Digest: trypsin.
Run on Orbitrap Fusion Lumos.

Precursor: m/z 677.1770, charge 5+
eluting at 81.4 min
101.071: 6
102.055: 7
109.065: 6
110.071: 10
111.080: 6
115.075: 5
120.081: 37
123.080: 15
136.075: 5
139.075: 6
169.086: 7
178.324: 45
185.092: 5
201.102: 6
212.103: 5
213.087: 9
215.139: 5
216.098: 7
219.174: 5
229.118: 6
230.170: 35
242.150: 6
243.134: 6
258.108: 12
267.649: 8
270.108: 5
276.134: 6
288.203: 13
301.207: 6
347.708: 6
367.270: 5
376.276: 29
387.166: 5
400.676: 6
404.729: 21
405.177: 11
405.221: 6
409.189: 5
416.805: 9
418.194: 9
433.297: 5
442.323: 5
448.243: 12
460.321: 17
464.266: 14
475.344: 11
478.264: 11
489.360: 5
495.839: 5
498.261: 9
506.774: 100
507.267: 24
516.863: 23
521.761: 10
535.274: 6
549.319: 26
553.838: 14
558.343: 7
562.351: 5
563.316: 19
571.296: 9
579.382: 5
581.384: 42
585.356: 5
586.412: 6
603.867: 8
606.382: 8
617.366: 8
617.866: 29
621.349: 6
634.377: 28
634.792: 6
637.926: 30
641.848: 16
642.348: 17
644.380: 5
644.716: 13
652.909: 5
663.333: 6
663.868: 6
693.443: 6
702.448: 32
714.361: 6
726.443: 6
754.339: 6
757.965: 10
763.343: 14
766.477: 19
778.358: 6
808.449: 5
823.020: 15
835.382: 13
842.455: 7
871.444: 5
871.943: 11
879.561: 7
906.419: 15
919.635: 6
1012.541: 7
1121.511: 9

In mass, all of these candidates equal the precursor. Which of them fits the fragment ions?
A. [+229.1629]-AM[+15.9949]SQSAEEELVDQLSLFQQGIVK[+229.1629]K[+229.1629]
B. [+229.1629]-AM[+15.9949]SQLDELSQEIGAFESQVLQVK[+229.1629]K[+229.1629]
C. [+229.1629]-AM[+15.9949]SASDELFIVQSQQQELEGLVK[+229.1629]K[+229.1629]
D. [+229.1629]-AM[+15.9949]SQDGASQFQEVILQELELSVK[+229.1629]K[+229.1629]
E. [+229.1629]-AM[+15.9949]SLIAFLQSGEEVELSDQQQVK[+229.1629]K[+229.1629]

Answer: D

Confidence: very strong
Identified fragments: 101.071 (Q immonium); 102.055 (E immonium); 120.081 (F immonium); 216.098 (int(GAS)); 230.170 (cleaved tag); 301.207 (b(1)); 367.270 (y(2)++); 376.276 (y(1)); 387.166 (int(FQE-H2O)); 405.177 (int(FQE)); 416.805 (y(3)++); 448.243 (b(2)); 460.321 (y(4)++); 516.863 (y(5)++); 535.274 (b(3)); 581.384 (y(6)++); 637.926 (y(7)++); 663.333 (b(4)); 693.443 (y(8)-H2O++); 702.448 (y(8)++); 714.361 (b(5)-CH4SO); 757.965 (y(9)-NH3++); 766.477 (y(9)++); 778.358 (b(5)); 823.020 (y(10)++); 835.382 (b(6)); 879.561 (y(11)++); 906.419 (b(7)); 919.635 (y(4)); 1121.511 (b(9))